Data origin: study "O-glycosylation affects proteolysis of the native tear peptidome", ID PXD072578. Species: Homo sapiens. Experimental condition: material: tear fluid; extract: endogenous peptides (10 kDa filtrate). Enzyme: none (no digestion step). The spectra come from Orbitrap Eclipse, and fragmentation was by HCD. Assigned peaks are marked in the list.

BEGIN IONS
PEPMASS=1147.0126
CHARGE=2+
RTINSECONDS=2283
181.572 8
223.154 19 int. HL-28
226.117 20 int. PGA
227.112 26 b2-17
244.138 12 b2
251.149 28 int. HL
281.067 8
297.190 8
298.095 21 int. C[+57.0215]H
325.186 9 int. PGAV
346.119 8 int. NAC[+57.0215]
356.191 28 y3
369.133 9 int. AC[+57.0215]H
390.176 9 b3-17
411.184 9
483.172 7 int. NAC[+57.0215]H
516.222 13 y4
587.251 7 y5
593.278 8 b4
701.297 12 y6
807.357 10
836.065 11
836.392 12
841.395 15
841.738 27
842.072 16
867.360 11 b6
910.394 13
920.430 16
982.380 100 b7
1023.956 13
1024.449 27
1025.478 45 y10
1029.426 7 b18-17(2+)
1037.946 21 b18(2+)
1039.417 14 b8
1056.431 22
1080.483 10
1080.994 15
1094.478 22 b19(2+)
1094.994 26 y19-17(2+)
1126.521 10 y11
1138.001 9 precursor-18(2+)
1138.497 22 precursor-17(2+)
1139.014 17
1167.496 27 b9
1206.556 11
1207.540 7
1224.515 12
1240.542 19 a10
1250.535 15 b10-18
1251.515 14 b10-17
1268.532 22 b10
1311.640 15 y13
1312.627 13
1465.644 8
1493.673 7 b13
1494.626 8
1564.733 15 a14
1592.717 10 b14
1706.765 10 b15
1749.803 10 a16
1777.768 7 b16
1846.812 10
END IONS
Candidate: SRYWC[+57.0215]NDGKTPGAVNAC[+57.0215]HLS
Match probability: 0.99
Competing matches: -
PTMs: carbamidomethylation on C5 and carbamidomethylation on C17; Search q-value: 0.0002; Source protein: Lysozyme C (LYZ, P61626); Location: 79-98; Stretches of unproven order: S1-R2, Y3-W4, C5-N6, P11-A13